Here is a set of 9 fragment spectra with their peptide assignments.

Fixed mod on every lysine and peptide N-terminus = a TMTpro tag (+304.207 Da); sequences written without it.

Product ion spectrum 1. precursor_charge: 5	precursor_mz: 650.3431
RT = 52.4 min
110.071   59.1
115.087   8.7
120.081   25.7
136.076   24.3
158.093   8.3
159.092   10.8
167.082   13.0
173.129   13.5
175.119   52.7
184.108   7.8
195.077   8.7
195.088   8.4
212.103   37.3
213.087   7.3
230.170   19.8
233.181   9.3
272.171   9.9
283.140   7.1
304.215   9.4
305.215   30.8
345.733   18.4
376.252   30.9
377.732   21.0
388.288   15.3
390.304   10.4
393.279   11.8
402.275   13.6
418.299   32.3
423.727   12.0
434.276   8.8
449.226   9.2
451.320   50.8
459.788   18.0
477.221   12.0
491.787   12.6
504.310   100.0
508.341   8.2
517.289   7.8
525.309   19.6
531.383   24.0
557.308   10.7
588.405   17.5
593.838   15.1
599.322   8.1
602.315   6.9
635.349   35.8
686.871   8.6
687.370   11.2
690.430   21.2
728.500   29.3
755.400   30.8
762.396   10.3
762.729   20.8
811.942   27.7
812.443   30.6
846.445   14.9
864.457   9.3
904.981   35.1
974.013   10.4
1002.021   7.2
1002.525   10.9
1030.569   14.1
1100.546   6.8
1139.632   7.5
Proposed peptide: AQMQTVPNAGHWIHADRPQDFIAAIR
Estimated probability: 0.99
Mass error: -0.1 ppm; Explained intensity: 57%; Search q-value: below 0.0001; Order not fixed by the main ion series: Q4-T5, P7-A9, G10-H11, A15-D16, P18-D20, F21-I25
Assigned peaks: [(110.071, "Imm-H"), (120.081, "Imm-F"), (158.093, "y1-NH3"), (159.092, "Imm-W"), (175.119, "y1"), (184.108, "internal PN-CO"), (195.088, "internal GH"), (212.103, "internal PN"), (283.140, "internal PNA"), (305.215, "intact tag"), (376.252, "b1"), (477.221, "internal PNAGH"), (504.310, "b2"), (593.838, "y10++"), (635.349, "b3"), (686.871, "y12++"), (687.370, "y12++ isotope"), (690.430, "y6"), (755.400, "y13++"), (762.396, "y20+++"), (762.729, "y20+++ isotope"), (811.942, "y14++"), (812.443, "y14++ isotope"), (846.445, "b5-H2O"), (864.457, "b5"), (904.981, "y15++"), (1002.021, "y17++"), (1002.525, "y17++ isotope"), (1030.569, "y9")]

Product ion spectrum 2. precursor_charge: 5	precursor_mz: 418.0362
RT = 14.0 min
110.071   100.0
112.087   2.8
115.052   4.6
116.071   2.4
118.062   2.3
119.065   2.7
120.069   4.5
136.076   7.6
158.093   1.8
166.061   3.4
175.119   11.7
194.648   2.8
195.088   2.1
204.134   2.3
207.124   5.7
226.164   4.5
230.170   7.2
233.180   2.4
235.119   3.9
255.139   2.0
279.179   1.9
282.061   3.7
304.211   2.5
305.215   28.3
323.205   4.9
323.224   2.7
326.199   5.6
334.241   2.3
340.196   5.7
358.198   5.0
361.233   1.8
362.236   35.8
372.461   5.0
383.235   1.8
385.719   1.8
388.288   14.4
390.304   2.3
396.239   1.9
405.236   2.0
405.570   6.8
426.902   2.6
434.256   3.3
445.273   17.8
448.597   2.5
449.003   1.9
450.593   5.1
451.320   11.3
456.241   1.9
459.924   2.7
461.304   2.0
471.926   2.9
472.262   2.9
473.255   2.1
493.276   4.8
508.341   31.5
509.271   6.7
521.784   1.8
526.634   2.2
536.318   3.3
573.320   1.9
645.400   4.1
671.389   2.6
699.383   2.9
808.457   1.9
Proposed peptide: GM[+15.9949]PHKCYHGK
Estimated probability: 0.99
Mass error: +0.6 ppm; Explained intensity: 66%; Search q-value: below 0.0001; Order not fixed by the main ion series: P3-H4
Assigned peaks: [(110.071, "Imm-H"), (136.076, "Imm-Y"), (195.088, "internal HG"), (207.124, "internal PH-CO"), (226.164, "y1++"), (235.119, "internal PH"), (305.215, "intact tag"), (323.205, "y3++"), (334.241, "a1"), (362.236, "b1"), (405.236, "parent-CH4SO^5"), (426.902, "b6+++"), (445.273, "b2-CH4SO"), (448.597, "y6+++"), (451.320, "y1"), (456.241, "y5++"), (508.341, "y2"), (509.271, "b2"), (526.634, "y8+++"), (536.318, "internal KC"), (645.400, "y3"), (699.383, "internal KCY"), (808.457, "y4")]

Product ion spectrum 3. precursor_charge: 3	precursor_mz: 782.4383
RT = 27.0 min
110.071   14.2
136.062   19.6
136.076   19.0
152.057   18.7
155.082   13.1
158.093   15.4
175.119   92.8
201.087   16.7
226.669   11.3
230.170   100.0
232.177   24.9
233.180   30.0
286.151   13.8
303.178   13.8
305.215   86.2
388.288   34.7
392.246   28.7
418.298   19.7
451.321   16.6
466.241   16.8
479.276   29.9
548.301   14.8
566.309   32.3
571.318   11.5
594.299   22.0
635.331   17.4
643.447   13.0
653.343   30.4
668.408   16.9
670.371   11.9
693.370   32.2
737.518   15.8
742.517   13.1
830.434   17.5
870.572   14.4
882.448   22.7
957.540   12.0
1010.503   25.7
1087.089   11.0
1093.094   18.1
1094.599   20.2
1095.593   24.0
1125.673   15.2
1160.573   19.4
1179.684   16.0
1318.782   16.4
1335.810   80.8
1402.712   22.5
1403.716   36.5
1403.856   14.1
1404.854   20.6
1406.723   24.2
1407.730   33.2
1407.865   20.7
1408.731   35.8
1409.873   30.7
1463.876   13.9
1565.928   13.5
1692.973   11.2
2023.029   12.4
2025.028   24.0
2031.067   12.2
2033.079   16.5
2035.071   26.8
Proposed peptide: SSSSQTQPLKVQYQR
Estimated probability: 0.99
Mass error: -2.8 ppm; Explained intensity: 46%; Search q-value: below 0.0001; Order not fixed by the main ion series: Q5-T6, P8-L9
Assigned peaks: [(136.076, "Imm-Y"), (158.093, "y1-NH3"), (175.119, "y1"), (286.151, "y2-NH3"), (303.178, "y2"), (305.215, "intact tag"), (392.246, "b1"), (466.241, "y3"), (479.276, "b2"), (548.301, "b3-H2O"), (566.309, "b3"), (594.299, "y4"), (635.331, "b4-H2O"), (643.447, "internal PLK"), (653.343, "b4"), (668.408, "y8++"), (693.370, "y5"), (742.517, "internal PLKV"), (870.572, "internal PLKVQ"), (882.448, "b6"), (1010.503, "b7"), (1125.673, "y6"), (1318.782, "y8-NH3"), (1335.810, "y8"), (1463.876, "y9"), (1692.973, "y11")]

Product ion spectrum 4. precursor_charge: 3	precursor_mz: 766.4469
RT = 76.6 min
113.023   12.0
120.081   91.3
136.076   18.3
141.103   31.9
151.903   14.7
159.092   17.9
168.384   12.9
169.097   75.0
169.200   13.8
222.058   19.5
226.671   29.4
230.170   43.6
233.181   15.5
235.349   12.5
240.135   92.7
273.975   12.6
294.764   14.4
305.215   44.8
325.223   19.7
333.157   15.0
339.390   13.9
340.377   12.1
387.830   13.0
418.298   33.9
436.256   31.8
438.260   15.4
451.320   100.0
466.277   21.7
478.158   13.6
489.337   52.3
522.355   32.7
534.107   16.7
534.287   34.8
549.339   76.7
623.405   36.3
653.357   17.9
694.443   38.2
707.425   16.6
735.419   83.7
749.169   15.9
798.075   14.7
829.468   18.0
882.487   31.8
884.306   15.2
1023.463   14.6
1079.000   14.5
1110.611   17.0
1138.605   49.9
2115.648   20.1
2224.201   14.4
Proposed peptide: MLWFQGAIPAAIATAK
Estimated probability: 0.99
Mass error: -3.2 ppm; Explained intensity: 59%; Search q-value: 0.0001; Order not fixed by the main ion series: Q5-A7, I8-I12
Assigned peaks: [(120.081, "Imm-F"), (141.103, "internal PA-CO"), (159.092, "Imm-W"), (169.097, "internal PA"), (240.135, "internal PAA"), (305.215, "intact tag"), (333.157, "internal FQG"), (436.256, "b1"), (451.320, "y1"), (522.355, "y2"), (549.339, "b2"), (623.405, "y3"), (694.443, "y4"), (707.425, "a3"), (735.419, "b3"), (882.487, "b4"), (1110.611, "a7"), (1138.605, "b7")]

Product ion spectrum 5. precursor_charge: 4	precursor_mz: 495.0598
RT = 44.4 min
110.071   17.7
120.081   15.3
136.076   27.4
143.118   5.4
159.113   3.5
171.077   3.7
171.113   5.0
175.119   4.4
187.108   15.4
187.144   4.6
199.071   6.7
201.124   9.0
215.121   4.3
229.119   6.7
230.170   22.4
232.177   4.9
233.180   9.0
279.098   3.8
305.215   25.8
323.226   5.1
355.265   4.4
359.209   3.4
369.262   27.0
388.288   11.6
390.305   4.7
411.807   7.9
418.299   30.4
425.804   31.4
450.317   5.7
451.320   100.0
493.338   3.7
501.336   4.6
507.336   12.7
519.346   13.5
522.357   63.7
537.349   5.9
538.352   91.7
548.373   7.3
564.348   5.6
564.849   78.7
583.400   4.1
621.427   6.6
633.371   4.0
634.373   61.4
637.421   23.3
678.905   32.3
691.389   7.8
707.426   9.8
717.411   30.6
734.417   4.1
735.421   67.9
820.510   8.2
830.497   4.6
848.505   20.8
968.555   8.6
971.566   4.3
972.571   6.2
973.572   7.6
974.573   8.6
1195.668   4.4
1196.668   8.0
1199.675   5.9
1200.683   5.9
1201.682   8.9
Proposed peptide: KLYDIDVAK
Estimated probability: 0.99
Mass error: -1.4 ppm; Explained intensity: 38%; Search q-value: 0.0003; Order not fixed by the main ion series: I5-D6
Assigned peaks: [(136.076, "Imm-Y"), (305.215, "intact tag"), (369.262, "b1++"), (425.804, "b2++"), (451.320, "y1"), (507.336, "b3++"), (522.357, "y2"), (564.849, "b4++"), (621.427, "y3"), (678.905, "b6++")]

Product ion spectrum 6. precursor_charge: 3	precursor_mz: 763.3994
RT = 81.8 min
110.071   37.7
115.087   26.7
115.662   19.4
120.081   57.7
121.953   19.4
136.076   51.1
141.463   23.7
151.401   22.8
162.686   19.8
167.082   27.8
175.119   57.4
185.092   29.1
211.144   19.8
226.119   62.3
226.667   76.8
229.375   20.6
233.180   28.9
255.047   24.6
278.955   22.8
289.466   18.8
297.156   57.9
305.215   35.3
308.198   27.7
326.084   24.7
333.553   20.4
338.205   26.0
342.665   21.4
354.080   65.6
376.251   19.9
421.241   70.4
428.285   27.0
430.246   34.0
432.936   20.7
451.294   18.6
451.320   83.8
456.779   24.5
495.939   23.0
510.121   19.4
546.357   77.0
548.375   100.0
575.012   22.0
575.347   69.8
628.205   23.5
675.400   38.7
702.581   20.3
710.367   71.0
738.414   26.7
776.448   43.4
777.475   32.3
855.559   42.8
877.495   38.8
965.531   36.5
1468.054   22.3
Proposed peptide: AGIETTVMTDAAIFAVMSR
Estimated probability: 0.90
Mass error: -4.9 ppm; Explained intensity: 24%; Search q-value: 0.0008; Order not fixed by the main ion series: G2-I3, V7-D10, A11-I13, F14-S18
Assigned peaks: [(120.081, "Imm-F"), (175.119, "y1"), (305.215, "intact tag"), (376.251, "b1"), (546.357, "b3"), (675.400, "b4"), (710.367, "y6"), (776.448, "b5"), (877.495, "b6"), (965.531, "y9")]

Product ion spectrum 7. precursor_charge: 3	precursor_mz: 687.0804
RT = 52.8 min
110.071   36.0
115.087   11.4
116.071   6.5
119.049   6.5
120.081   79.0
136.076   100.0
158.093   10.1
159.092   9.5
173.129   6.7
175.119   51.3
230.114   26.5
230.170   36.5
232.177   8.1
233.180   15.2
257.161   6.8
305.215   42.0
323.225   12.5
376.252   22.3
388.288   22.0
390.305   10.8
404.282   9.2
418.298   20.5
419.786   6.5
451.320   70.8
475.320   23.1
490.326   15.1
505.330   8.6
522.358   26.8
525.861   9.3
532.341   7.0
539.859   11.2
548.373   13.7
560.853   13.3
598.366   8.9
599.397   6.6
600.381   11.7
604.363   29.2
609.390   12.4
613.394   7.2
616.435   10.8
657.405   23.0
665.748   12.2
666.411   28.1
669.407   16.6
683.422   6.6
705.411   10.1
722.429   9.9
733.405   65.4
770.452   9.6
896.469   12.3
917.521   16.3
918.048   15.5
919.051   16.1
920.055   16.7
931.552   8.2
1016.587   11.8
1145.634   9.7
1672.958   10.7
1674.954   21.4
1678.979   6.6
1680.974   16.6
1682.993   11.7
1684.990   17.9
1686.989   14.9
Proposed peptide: LKEVFSM[+15.9949]AGVVVR
Estimated probability: 0.99
Mass error: +1.8 ppm; Explained intensity: 28%; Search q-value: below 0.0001; Order not fixed by the main ion series: K2-E3, S6-M7, A8-V10
Assigned peaks: [(120.081, "Imm-F"), (158.093, "y1-NH3"), (175.119, "y1"), (257.161, "y2-NH3"), (305.215, "intact tag"), (390.305, "a1"), (418.298, "b1"), (490.326, "b3++"), (539.859, "b4++"), (600.381, "y6"), (613.394, "b5++"), (665.748, "parent-CH4SO+++"), (683.422, "y7-CH4SO"), (770.452, "y8-CH4SO"), (917.521, "y9-CH4SO"), (1016.587, "y10-CH4SO"), (1145.634, "y11-CH4SO"), (1686.989, "b10")]

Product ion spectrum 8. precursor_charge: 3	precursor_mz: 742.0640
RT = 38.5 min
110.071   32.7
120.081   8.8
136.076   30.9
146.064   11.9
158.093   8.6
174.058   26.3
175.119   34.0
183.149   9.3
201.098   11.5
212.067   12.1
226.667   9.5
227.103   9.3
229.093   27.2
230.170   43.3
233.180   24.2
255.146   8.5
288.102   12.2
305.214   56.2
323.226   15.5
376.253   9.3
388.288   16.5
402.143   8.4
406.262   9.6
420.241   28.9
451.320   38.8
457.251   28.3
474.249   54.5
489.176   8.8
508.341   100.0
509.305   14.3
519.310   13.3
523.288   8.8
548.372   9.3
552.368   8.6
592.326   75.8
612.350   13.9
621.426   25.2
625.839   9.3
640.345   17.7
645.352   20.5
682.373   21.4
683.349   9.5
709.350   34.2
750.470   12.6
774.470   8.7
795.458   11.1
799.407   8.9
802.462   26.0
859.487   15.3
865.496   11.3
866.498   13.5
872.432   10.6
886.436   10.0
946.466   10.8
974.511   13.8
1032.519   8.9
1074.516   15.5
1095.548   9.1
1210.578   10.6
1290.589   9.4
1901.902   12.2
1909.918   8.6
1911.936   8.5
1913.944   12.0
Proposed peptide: DVYLSPRDDGYSTK
Estimated probability: 0.99
Mass error: +1.5 ppm; Explained intensity: 23%; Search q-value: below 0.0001; Order not fixed by the main ion series: S5-D8, Y11-S12
Assigned peaks: [(136.076, "Imm-Y"), (305.214, "intact tag"), (420.241, "b1"), (451.320, "y1"), (519.310, "b2"), (552.368, "y2"), (625.839, "b8++"), (682.373, "b3"), (683.349, "b9++"), (795.458, "b4"), (802.462, "y4"), (859.487, "y5"), (974.511, "y6")]

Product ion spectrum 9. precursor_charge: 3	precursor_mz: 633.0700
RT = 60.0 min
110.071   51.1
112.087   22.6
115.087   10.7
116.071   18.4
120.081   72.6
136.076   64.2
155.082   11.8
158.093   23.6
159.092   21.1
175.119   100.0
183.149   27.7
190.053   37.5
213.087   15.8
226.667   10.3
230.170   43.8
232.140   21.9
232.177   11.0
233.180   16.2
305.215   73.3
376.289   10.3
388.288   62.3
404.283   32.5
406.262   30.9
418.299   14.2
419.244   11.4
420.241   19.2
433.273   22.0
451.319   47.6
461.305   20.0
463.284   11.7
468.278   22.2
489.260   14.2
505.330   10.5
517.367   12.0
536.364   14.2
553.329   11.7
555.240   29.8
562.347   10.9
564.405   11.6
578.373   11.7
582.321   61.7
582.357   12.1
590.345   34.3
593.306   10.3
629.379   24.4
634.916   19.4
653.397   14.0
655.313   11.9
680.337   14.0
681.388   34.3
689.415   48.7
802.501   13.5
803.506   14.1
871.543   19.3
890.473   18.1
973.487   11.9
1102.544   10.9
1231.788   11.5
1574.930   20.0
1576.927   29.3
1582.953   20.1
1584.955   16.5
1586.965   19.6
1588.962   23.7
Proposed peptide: TFIGKIPIMLR
Estimated probability: 0.99
Mass error: +0.1 ppm; Explained intensity: 26%; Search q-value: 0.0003; Order not fixed by the main ion series: G4-K5, P7-I8, M9-L10
Assigned peaks: [(112.087, "Imm-R-NH3"), (120.081, "Imm-F"), (158.093, "y1-NH3"), (175.119, "y1"), (305.215, "intact tag"), (406.262, "b1"), (419.244, "y3"), (553.329, "b2"), (578.373, "b5++"), (629.379, "y5"), (634.916, "b6++"), (1231.788, "y8")]

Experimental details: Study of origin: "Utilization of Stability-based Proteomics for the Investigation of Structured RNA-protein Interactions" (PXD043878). Derived from Homo sapiens. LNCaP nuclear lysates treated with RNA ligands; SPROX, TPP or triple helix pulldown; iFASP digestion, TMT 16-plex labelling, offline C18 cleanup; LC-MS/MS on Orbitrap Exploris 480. Protein cleavage by trypsin. Data were collected with HCD fragmentation on Orbitrap Exploris 480.